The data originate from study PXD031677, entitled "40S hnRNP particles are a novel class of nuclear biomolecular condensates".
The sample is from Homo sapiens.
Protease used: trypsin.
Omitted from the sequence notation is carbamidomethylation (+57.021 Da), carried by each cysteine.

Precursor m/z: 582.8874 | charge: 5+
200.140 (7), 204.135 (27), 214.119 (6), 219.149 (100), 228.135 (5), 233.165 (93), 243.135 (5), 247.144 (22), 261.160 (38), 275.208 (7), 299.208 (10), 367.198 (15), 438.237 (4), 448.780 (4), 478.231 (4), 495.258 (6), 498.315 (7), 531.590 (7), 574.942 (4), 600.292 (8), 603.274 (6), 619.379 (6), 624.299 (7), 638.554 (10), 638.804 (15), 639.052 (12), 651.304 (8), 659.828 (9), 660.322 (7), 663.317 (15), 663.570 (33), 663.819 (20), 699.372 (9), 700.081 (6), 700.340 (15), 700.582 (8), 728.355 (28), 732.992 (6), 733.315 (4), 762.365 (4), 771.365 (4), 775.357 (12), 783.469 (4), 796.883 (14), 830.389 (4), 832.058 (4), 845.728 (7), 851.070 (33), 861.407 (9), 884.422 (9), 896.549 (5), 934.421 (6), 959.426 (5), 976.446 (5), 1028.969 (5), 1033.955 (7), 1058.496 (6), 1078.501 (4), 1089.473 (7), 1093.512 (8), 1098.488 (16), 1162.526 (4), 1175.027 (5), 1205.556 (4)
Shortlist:
* IFVGGIKEDTEEHHLRDYFEQYGK (confidence 0.99)
Theoretical neutral mass: 2909.3984 Da; Error: +0.8 ppm; Matched intensity: 65%; Backbone bonds with an ion: 18 of 23; Precursor neutral mass: 2909.401 Da; Order not fixed by the main ion series: I1-F2, G5-I6, T10-E11, R16-D17, G23-K24
Peak annotations:
200.140 7 unknown
204.135 27 y(2)
214.119 6 internal VGG
219.149 100 internal FV-CO
228.135 5 internal GGI
233.165 93 a(2)
243.135 5 unknown
247.144 22 internal FV
261.160 38 b(2)
275.208 7 unknown
299.208 10 internal GIK
367.198 15 y(3)
438.237 4 unknown
448.780 4 unknown
478.231 4 y(4)-NH3
495.258 6 y(4)
498.315 7 unknown
531.590 7 b(14)+++
574.942 4 unknown
600.292 8 unknown
603.274 6 y(9)++
619.379 6 unknown
624.299 7 y(5)
638.554 10 unknown
638.804 15 unknown
639.052 12 unknown
651.304 8 y(15)+++
659.828 9 b(12)++
660.322 7 unknown
663.317 15 unknown
663.570 33 unknown
663.819 20 unknown
699.372 9 unknown
700.081 6 unknown
700.340 15 unknown
700.582 8 unknown
728.355 28 b(13)++
732.992 6 unknown
733.315 4 unknown
762.365 4 unknown
771.365 4 y(6)
775.357 12 y(18)+++
783.469 4 unknown
796.883 14 b(14)++
830.389 4 unknown
832.058 4 y(20)+++
845.728 7 unknown
851.070 33 y(21)+++
861.407 9 y(13)++
884.422 9 unknown
896.549 5 unknown
934.421 6 y(7)
959.426 5 unknown
976.446 5 y(15)++
1028.969 5 unknown
1033.955 7 y(16)++
1058.496 6 unknown
1078.501 4 unknown
1089.473 7 y(17)-H2O++
1093.512 8 unknown
1098.488 16 y(17)++
1162.526 4 y(18)++
1175.027 5 unknown
1205.556 4 y(9)